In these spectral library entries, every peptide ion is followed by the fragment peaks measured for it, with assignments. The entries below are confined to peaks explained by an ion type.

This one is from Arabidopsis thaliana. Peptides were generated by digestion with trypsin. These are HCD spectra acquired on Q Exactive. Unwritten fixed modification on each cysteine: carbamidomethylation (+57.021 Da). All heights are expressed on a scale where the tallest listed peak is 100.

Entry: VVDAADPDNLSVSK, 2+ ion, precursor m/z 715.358
{129.103, 36} "y1-H2O" | {147.113, 23} "y1" | {171.150, 87} "a2" | {199.144, 31} "b2" | {258.111, 18} "int(DAA)" | {314.171, 51} "b3" | {327.131, 16} "int(PDN)" | {357.178, 17} "int(VDAA)" |
{373.137, 16} "int(DAAD)" | {420.248, 15} "y4" | {440.216, 16} "int(PDNL)" | {456.250, 16} "b5" | {647.376, 17} "y6" | {859.455, 100} "y8" | {974.473, 24} "y9"
Estimated probability: 90%

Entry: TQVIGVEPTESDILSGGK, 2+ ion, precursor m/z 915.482
{101.071, 5} "Imm-Q" | {129.102, 9} "y1-H2O" | {171.113, 5} "int(IG)" | {183.113, 5} "int(LS-H2O)" | {185.165, 6} "int(VI-CO)" | {201.124, 8} "int(LS)" | {212.103, 18} "b2-H2O" | {213.087, 7} "b2-NH3" |
{213.161, 6} "int(VI)" | {228.133, 9} "int(QV)" | {229.119, 7} "int(VE)" | {230.114, 100} "b2" | {231.096, 5} "int(TE)" | {261.157, 5} "y3" | {270.181, 8} "int(VIG)" | {286.142, 5} "int(GVE)" |
{298.141, 20} "int(SDI-H2O)" | {312.156, 5} "b3-NH3" | {316.151, 7} "int(SDI)" | {329.183, 55} "b3" | {348.190, 16} "y4" | {399.226, 5} "int(IGVE)" | {444.249, 15} "y5-NH3" | {461.273, 14} "y5" |
{481.277, 5} "b5-H2O" | {499.292, 5} "b5" | {530.209, 11} "int(PTESD)" | {574.355, 11} "y6" | {643.297, 5} "int(PTESDI)" | {689.382, 4} "y7" | {776.420, 9} "y8" | {1103.557, 28} "y11" |
{1232.603, 6} "y12" | {1388.680, 4} "y14"
Estimated probability: 99%

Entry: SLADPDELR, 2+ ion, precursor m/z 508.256
{102.055, 3} "Imm-E" | {157.134, 16} "int(LA-CO)" | {173.129, 100} "a2" | {175.119, 10} "y1" | {183.113, 3} "b2-H2O" | {185.129, 15} "int(LA)" | {201.124, 36} "b2" | {215.140, 9} "int(EL-CO)" |
{243.135, 3} "int(EL)" | {272.161, 5} "b3" | {288.203, 12} "y2" | {315.167, 10} "y5^2" | {417.246, 14} "y3" | {532.275, 5} "y4" | {612.296, 4} "y5-NH3" | {629.327, 97} "y5" |
{744.360, 17} "y6" | {815.394, 25} "y7"
Estimated probability: 99%

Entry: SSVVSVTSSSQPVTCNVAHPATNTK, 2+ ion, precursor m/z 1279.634
{159.113, 2} "int(SV-CO)" | {175.071, 6} "b2" | {187.108, 9} "int(SV)" | {256.130, 47} "b3-H2O" | {268.164, 10} "int(SVV-H2O)" | {270.146, 6} "int(PAT)" | {274.140, 28} "b3" | {286.176, 5} "int(SVV)" |
{288.154, 7} "int(SVT)" | {345.214, 5} "a4" | {355.199, 7} "b4-H2O" | {362.209, 7} "y3" | {373.210, 17} "b4" | {442.231, 49} "b5-H2O" | {460.240, 16} "b5" | {463.252, 12} "y4" |
{485.236, 4} "int(PATNT)" | {534.287, 6} "y5" | {541.299, 18} "b6-H2O" | {559.309, 7} "b6" | {613.328, 8} "y6-H2O" | {614.317, 5} "y6-NH3" | {631.342, 100} "y6" | {642.346, 9} "b7-H2O" |
{660.359, 8} "b7" | {671.318, 6} "int(PVTCNV)" | {729.376, 4} "b8-H2O" | {750.399, 10} "y7-H2O" | {755.377, 6} "y14^2" | {768.399, 22} "y7" | {816.407, 5} "b9-H2O" | {839.441, 13} "y8" |
{938.505, 4} "y9" | {1052.545, 4} "y10"
Estimated probability: 99%